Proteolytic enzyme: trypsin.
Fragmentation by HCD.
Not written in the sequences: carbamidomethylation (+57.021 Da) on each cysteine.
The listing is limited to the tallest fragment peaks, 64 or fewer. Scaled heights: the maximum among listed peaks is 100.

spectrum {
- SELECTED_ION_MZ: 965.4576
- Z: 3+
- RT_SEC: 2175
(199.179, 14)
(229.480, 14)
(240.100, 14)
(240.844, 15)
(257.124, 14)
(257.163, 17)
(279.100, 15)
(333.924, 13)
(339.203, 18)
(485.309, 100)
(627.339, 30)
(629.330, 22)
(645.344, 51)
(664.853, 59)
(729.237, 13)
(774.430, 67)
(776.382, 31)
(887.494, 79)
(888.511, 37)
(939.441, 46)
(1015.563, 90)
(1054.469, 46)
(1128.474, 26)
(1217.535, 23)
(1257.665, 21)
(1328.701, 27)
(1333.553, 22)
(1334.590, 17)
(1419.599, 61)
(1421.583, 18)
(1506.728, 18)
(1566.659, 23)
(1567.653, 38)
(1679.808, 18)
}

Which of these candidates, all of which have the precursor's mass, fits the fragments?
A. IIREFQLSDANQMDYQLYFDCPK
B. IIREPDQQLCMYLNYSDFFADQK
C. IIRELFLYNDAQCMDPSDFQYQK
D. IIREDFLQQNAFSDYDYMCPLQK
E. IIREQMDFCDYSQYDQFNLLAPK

Option D: IIREDFLQQNAFSDYDYMCPLQK.

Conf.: 99%
What each peak is: a(2) (199.18) | int QQ (257.12) | y(2)-18 (257.16) | int DY (279.10) | int PLQ (339.20) | y(4) (485.31) | b(5) (627.34) | b(10)(2+) (629.33) | y(5) (645.34) | b(11)(2+) (664.85) | b(6) (774.43) | y(6) (776.38) | b(7) (887.49) | y(7) (939.44) | b(8) (1015.56) | y(8) (1054.47) | y(9) (1217.54) | b(10) (1257.67) | b(11) (1328.70) | y(21)(2+) (1334.59) | y(11) (1419.60) | y(12) (1566.66) | y(12) isotope (1567.65)